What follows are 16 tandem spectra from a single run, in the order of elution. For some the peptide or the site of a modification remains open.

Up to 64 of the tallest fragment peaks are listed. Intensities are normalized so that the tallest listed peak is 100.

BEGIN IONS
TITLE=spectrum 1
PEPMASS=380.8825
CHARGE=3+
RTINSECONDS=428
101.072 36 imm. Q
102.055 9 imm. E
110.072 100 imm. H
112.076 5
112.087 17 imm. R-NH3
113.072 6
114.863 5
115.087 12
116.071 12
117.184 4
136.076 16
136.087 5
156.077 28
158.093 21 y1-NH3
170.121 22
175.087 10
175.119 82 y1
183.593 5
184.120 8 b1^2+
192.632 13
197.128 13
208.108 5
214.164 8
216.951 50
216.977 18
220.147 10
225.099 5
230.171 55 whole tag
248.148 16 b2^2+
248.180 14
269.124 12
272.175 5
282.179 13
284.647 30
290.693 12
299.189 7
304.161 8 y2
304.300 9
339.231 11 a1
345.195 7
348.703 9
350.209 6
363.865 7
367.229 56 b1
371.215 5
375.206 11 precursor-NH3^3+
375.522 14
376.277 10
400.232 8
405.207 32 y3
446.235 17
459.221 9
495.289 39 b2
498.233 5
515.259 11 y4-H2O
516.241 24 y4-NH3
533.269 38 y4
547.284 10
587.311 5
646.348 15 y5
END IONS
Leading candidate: [+229.1629]-HQIQTER
Assignment confidence: fairly confident, 95%
Competing matches: none close
Modified residues: a TMT 6/10/11-plex tag on the N-terminus
Monoisotopic mass: 1139.6250 Da
Matched intensity: 56%
Backbone bonds with an ion: 6 of 6
Taxon: Rattus norvegicus

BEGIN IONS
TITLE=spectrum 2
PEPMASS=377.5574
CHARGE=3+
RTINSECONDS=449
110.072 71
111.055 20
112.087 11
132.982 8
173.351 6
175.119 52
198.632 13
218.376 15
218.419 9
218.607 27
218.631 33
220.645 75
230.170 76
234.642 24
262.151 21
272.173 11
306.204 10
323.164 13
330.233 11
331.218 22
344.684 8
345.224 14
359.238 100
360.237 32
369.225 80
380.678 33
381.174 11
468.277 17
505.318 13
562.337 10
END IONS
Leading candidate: unassigned

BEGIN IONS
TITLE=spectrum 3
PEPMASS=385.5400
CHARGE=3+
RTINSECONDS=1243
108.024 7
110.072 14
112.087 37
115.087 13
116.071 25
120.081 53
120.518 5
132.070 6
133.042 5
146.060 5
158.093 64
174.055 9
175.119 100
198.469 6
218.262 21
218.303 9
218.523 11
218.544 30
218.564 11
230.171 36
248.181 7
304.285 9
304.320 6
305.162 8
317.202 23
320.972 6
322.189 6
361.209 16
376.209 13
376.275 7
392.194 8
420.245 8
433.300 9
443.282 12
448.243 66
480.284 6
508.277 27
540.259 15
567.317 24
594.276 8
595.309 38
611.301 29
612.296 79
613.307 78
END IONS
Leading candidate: unidentified

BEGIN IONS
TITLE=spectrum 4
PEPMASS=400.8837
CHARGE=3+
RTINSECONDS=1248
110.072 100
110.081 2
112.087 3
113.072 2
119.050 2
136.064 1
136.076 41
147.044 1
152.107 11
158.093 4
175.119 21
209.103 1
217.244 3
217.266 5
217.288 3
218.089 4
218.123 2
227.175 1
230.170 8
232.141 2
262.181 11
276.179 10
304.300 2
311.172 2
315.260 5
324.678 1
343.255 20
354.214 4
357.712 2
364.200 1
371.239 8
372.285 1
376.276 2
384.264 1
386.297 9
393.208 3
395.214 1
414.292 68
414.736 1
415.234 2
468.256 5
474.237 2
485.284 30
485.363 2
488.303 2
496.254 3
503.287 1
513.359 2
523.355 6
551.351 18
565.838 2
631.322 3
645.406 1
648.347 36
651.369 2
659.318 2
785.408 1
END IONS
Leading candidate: no reliable match

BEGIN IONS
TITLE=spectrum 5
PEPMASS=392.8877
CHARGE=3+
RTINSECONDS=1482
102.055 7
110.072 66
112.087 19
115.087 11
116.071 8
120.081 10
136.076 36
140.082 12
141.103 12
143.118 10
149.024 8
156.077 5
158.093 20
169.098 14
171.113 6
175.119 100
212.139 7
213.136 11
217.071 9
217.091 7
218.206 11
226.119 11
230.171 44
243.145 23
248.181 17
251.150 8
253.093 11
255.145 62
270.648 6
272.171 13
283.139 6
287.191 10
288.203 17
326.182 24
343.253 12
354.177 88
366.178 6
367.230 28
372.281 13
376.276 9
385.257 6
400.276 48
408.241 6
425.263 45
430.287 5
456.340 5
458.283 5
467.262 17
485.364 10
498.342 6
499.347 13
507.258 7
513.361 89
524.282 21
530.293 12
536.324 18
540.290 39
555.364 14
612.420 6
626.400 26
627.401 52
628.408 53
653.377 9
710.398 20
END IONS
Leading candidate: none found

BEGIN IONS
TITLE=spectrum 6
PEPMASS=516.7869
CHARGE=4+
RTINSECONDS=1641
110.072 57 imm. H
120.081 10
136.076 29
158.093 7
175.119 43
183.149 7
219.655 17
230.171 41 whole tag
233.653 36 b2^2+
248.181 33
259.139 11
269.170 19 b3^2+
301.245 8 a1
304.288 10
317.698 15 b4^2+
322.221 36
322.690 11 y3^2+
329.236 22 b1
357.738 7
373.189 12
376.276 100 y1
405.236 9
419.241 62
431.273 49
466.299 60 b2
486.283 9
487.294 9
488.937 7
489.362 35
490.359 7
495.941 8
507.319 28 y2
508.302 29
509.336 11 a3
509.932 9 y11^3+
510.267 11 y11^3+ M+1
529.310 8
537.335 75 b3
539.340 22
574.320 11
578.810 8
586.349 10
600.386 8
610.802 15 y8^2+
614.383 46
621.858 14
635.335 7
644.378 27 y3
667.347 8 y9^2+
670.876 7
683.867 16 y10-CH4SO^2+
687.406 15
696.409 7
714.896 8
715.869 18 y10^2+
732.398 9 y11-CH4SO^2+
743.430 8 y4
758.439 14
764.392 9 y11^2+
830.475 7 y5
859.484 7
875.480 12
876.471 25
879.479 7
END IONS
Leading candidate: [+229.1629]-VHAPPINM[+15.9949]ESVHMK[+229.1629]
Assignment confidence: confident, 99%
Competing matches: none close
Modified residues: a TMT 6/10/11-plex tag on the N-terminus, oxidation on M8 and a TMT 6/10/11-plex tag on K14
Monoisotopic mass: 2063.1062 Da
Matched intensity: 48%
Backbone bonds with an ion: 11 of 13
Taxon: Rattus norvegicus

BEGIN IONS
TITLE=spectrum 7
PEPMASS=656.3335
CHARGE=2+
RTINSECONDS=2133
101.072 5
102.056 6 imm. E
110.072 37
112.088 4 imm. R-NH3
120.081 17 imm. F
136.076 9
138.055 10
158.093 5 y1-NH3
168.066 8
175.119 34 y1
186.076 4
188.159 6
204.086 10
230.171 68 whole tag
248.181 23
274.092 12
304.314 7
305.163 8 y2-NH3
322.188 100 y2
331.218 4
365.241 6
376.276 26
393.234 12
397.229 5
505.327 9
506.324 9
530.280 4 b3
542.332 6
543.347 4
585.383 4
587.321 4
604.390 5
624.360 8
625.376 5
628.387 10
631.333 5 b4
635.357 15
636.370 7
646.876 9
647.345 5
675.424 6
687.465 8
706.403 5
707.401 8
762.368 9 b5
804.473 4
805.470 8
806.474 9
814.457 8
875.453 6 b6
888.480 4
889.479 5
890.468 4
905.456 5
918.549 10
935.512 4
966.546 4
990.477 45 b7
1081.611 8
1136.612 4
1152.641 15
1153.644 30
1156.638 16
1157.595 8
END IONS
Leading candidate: [+229.1629]-GNETMLDFR
Assignment confidence: leaning, 80%
Competing matches: none close

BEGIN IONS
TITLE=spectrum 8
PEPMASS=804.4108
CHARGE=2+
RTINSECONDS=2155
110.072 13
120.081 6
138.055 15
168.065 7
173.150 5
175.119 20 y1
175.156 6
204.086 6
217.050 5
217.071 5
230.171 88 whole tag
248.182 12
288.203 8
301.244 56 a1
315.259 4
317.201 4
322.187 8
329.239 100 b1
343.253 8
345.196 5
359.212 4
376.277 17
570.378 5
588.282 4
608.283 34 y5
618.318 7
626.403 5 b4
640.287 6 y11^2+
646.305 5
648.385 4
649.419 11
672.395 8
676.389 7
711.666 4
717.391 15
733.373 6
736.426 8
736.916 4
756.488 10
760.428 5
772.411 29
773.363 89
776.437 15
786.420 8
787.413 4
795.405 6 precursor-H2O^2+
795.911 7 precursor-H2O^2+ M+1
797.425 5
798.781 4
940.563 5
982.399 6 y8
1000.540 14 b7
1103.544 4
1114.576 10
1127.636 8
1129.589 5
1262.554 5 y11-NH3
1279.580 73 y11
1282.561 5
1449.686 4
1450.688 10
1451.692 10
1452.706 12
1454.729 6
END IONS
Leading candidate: [+229.1629]-VPTVC[+57.0215]VDMSTNR
Assignment confidence: fairly confident, 90%
Competing matches: none close
Modified residues: a TMT 6/10/11-plex tag on the N-terminus and carbamidomethylation on C5
Monoisotopic mass: 1606.8010 Da
Matched intensity: 47%
Backbone bonds with an ion: 4 of 11
Taxon: Rattus norvegicus

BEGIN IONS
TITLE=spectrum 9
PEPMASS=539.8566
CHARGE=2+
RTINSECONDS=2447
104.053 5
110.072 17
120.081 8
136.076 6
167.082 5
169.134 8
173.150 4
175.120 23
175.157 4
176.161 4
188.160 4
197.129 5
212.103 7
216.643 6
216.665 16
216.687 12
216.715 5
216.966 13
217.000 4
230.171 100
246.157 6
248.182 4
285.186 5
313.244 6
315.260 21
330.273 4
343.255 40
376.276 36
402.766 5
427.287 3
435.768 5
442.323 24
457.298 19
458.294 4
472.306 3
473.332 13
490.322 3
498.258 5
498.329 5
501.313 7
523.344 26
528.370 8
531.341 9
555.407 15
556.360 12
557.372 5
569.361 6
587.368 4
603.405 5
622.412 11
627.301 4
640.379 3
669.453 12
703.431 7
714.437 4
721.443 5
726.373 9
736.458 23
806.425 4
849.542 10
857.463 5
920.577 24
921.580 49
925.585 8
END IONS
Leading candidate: no confident match
A peptide near this m/z would explain some peaks: [+229.1629]-IVLNPNK[+229.1629]PVVEWHR, charge 4, m/z 540.58; its peaks: 175.120 y1, 442.323 b2, 498.258 y3, 555.407 b3, 627.301 y4, 669.453 b4, 726.373 y5

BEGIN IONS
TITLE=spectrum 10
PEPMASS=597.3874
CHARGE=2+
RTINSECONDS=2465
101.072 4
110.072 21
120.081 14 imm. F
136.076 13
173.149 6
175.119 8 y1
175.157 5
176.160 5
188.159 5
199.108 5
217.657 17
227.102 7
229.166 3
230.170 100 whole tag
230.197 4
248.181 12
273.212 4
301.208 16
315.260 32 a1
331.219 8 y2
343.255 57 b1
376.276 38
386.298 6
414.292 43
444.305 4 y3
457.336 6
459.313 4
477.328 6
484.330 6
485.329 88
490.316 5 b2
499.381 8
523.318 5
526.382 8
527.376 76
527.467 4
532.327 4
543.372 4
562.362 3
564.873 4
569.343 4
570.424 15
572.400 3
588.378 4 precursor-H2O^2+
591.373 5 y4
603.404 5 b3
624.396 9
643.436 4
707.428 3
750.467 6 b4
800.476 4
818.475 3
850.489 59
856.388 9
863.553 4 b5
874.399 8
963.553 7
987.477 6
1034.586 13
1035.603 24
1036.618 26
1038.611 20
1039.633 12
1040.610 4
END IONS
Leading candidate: [+229.1629]-LFLFIRR
Assignment confidence: leaning, 65%
Competing matches: none close

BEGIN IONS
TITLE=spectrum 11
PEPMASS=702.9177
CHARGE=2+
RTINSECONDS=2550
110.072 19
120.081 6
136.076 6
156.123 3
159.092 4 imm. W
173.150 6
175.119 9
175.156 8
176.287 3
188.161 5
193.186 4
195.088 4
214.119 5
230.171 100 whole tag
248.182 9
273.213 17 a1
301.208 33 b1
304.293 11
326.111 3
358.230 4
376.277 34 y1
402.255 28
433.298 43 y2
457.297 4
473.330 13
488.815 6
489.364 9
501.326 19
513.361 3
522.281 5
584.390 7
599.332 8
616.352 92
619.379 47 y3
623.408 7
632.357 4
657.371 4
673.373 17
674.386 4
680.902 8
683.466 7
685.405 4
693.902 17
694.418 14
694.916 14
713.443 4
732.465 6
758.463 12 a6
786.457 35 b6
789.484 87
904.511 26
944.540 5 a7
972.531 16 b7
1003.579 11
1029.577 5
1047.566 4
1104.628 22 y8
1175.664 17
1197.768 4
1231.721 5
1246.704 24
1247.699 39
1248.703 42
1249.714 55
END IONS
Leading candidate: [+229.1629]-ALTSPSWGK[+229.1629]
Assignment confidence: doubtful, 15%
Competing matches: [+229.1629]-ATLSPSWGK[+229.1629] (doubtful, 10%); [+229.1629]-ALSTPSWGK[+229.1629] (doubtful, 5%)
Two adjacent residues could be the other way round.

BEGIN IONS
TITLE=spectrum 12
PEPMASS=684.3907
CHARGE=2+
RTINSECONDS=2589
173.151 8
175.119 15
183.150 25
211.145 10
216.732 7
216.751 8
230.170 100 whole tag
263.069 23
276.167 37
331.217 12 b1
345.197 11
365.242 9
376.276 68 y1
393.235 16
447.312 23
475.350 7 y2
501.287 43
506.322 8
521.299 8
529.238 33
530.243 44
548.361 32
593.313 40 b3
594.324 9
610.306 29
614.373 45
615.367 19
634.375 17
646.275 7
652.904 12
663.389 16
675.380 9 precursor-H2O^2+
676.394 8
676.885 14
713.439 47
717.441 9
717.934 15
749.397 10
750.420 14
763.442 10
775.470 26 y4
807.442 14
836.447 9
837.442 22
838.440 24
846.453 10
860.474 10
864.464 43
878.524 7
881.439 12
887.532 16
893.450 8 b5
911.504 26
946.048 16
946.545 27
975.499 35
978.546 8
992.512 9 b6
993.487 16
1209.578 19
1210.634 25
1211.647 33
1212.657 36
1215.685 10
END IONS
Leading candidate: [+229.1629]-TFDWNVK[+229.1629]
Assignment confidence: fairly confident, 90%
Competing matches: none close
Modified residues: a TMT 6/10/11-plex tag on the N-terminus and a TMT 6/10/11-plex tag on K7
Monoisotopic mass: 1366.7651 Da
Matched intensity: 21%
Backbone bonds with an ion: 4 of 6
Probable second peptide in the scan: [+229.1629]-GVDIVM[+15.9949]DPLGGSDTAK[+229.1629], charge 3, m/z 683.70; its peaks: 447.312 y2, 501.287 b3, 548.361 y3, 614.373 b4, 663.389 y4, 713.439 b5, 750.420 y5, 807.442 y6, 860.474 b6, 864.464 y7

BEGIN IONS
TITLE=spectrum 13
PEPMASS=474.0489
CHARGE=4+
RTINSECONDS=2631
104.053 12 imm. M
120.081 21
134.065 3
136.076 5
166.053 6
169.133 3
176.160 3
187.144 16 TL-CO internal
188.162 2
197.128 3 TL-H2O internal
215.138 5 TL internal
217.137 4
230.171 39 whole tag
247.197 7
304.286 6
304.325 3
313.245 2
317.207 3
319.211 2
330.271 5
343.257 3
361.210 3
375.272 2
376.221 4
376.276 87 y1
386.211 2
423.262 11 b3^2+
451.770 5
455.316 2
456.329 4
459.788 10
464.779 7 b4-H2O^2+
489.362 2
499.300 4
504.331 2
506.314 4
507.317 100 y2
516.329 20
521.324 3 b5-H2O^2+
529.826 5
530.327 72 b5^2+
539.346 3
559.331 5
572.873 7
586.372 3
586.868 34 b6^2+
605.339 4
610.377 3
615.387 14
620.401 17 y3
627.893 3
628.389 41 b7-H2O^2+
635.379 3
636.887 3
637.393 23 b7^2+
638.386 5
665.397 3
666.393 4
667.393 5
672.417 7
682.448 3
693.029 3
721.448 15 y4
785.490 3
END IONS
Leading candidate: [+229.1629]-EK[+229.1629]ETLITIMK[+229.1629]
Assignment confidence: confident, 98%
Competing matches: none close
Modified residues: a TMT 6/10/11-plex tag on the N-terminus, a TMT 6/10/11-plex tag on K2 and a TMT 6/10/11-plex tag on K10
Monoisotopic mass: 1892.1625 Da
Matched intensity: 68%
Backbone bonds with an ion: 6 of 9
Taxon: Rattus norvegicus

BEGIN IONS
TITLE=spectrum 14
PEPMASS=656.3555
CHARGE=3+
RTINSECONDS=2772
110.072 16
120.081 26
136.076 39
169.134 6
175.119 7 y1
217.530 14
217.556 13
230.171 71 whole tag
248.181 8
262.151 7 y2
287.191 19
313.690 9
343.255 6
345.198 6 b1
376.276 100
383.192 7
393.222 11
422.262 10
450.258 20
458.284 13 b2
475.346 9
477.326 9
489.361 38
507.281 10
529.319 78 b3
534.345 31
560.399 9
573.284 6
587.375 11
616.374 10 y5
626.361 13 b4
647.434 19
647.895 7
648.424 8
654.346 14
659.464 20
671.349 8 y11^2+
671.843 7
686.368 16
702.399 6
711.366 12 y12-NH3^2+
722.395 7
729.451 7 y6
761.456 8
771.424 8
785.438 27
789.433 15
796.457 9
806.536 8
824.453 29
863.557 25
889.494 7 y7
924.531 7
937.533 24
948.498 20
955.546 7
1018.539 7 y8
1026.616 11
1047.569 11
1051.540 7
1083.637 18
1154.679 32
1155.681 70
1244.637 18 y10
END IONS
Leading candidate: [+229.1629]-DLAPPPEEC[+57.0215]LQLISR
Assignment confidence: confident, 99%
Competing matches: none close
Modified residues: a TMT 6/10/11-plex tag on the N-terminus and carbamidomethylation on C9
Monoisotopic mass: 1966.0397 Da
Matched intensity: 23%
Backbone bonds with an ion: 11 of 14
Taxon: Rattus norvegicus
Probable second peptide in the scan: [+229.1629]-GYGFGLIK[+229.1629], charge 2, m/z 656.91; its peaks: 376.276 y1, 450.258 b2, 489.361 y2, 507.281 b3, 654.346 b4, 659.464 y4, 806.536 y5, 824.453 b6, 863.557 y6, 937.533 b7, 1026.616 y7

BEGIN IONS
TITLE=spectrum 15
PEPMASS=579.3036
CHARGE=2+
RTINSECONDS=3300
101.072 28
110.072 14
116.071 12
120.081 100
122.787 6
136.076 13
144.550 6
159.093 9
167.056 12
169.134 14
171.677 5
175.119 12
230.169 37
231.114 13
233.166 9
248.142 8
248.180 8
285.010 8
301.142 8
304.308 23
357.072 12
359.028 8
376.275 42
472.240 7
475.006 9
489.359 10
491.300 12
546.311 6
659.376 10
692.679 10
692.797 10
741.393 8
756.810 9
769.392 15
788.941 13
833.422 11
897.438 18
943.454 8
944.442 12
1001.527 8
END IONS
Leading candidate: unknown

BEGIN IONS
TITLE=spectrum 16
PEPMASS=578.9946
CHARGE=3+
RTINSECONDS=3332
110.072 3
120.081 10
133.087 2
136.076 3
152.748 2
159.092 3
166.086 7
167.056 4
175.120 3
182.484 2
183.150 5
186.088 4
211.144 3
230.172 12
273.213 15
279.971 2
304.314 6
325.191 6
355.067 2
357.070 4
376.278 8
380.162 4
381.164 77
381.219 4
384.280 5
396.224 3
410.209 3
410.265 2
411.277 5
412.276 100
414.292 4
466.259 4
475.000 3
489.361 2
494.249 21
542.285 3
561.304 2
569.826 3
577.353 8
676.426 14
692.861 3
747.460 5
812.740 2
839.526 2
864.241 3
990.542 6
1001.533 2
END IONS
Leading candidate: unidentified

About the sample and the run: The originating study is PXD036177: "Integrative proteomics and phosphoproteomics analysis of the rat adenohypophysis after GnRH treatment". Source organism: Rattus norvegicus. Conditions of this sample: material: adenohypophysis; multiplexed conditions: negative control and GnRH (gonadorelin) treated. The enzyme used for digestion was trypsin. Note that the data were acquired on Q Exactive HF with HCD fragmentation.